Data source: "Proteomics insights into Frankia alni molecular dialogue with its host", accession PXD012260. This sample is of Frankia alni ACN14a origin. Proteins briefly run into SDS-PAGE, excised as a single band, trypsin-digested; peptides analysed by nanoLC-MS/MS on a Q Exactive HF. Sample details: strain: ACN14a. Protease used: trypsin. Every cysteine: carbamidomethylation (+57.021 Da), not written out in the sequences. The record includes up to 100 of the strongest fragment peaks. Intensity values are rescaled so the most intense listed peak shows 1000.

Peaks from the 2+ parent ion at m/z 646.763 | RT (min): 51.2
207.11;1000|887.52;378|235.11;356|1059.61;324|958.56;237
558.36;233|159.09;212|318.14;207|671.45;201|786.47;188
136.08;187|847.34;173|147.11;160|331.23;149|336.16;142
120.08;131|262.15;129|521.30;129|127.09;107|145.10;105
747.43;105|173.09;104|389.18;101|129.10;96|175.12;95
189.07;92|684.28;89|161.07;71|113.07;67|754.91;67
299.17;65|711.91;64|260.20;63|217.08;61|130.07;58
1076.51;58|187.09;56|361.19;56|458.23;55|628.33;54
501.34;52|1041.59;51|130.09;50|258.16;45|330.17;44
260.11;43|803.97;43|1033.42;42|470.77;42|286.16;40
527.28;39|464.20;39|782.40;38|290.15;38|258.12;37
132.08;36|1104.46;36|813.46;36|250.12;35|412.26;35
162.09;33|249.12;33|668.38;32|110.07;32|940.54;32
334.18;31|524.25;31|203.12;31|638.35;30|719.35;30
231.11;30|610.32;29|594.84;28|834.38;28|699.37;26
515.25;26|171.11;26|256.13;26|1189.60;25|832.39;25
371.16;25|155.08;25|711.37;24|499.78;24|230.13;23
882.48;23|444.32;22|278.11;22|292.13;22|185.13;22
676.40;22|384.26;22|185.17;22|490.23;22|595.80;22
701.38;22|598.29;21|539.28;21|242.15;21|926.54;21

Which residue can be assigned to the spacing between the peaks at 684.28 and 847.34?
That is a gap of 163.06, so it matches tyrosine (Y) (residue mass 163.06).

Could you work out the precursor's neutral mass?
1291.511 Da, calculated as (m/z − 1.00728) × 2.

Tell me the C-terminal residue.
The residue is arginine (R).

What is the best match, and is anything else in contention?
GMAWYCFDSR
Assignment confidence: 99%

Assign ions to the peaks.
120.08 (Imm-F), 136.08 (Imm-Y), 159.09 (Imm-W), 161.07 (a2), 175.12 (y1), 189.07 (b2), 260.11 (b3), 262.15 (y2), 524.25 (y4), 684.28 (y5), 847.34 (y6), 1033.42 (y7), 1104.46 (y8)
Likely co-fragmented peptide: SFTATDLGGIAIK, charge 2, m/z 647.36; its peaks: 147.11 (y1), 235.11 (b2), 260.20 (y2), 331.23 (y3), 336.16 (b3), 444.32 (y4), 501.34 (y5), 558.36 (y6), 671.45 (y7), 786.47 (y8), 887.52 (y9), 958.56 (y10), 1059.61 (y11)